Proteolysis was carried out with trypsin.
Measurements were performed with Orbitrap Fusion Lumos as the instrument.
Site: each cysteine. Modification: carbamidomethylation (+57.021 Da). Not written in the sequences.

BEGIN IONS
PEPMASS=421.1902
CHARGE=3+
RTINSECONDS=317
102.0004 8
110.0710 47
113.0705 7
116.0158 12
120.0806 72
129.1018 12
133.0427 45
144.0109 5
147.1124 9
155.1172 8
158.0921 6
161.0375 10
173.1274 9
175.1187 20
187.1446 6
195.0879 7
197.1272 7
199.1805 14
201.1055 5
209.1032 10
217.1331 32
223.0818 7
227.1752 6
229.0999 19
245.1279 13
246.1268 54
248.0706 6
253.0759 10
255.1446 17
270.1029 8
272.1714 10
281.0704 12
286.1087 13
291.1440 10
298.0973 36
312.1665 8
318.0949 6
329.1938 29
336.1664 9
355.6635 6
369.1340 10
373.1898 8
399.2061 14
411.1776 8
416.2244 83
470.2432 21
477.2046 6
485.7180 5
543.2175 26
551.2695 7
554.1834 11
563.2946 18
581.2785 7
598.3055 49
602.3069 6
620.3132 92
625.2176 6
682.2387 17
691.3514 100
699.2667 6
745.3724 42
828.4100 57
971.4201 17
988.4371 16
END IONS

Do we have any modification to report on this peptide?
None to report.

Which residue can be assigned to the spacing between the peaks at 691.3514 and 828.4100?
Difference 137.0586, in line with histidine (H) (residue mass 137.0589).

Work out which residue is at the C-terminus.
Arginine [R].

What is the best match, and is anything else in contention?
1. CLCHAGFSGPR - 0.99

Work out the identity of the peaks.
y1 +R 175.1187, y2 +P 272.1714, y3 +G 329.1938, y4 +S 416.2244, y5 +F 563.2946, y6 +G 620.3132, y7 +A 691.3514, y8 +H 828.4100, y9 +C 988.4371, y10^2 +L 551.2695, b4^2 286.1087, b6 +AG 699.2667, y1-17 158.0921, y2-17 255.1446, y3-17 312.1665, y6-18 602.3069, y9-17 971.4201, y9-18^2 485.7180, a1 133.0427, a2 246.1268, int. HA 209.1032, int. CH-28 270.1029, int. CH 298.0973, int. CHA 369.1340, int. LCH 411.1776, Imm-H 110.0710, Imm-F 120.0806